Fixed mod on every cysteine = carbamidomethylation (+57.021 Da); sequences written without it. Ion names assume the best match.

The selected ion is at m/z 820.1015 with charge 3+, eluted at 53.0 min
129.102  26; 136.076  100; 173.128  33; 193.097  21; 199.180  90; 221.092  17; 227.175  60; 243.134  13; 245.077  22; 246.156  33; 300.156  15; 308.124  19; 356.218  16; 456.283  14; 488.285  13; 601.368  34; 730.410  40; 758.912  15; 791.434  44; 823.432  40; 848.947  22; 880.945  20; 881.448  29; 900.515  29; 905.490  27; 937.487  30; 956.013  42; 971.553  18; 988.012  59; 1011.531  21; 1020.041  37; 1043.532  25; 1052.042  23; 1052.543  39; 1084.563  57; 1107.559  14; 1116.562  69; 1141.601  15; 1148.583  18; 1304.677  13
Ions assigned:
246.156  y2 +AR
488.285  y4 +IE
601.368  y5 +I
730.410  y6 +E
900.515  y8 +GI
971.553  y9 +A
758.912  y13++
823.432  y14++ +E
880.945  y15++ +D
937.487  y16++ +L
988.012  y17++ +T
1052.042  y18++ +Q
1116.562  y19++ +E
227.175  b2 +LL
356.218  b3 +E
791.434  y14-CH4SO++
848.947  y15-CH4SO++
905.490  y16-CH4SO++
956.013  y17-CH4SO++
1020.041  y18-CH4SO++
1043.532  y18-NH3++
1084.563  y19-CH4SO++
1107.559  y19-H2O++
199.180  a2
243.134  int(LE)
245.077  int(DE)
300.156  int(GIE)
881.448  y15++ M+1
1052.543  y18++ M+1
Matches:
  LLEQTLDERLEM(+15.99)AGIEIIEAR: 99%
PTMs: oxidation on M12
Precursor error: +1.7 ppm
Bond coverage: 13 of 20

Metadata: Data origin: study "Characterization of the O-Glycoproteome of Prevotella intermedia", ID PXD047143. Biological source: Prevotella intermedia ATCC 25611 = DSM 20706. Sample details: strain: ATCC 25611. For digestion, trypsin was used. Mass spectrometer: Orbitrap Fusion Lumos.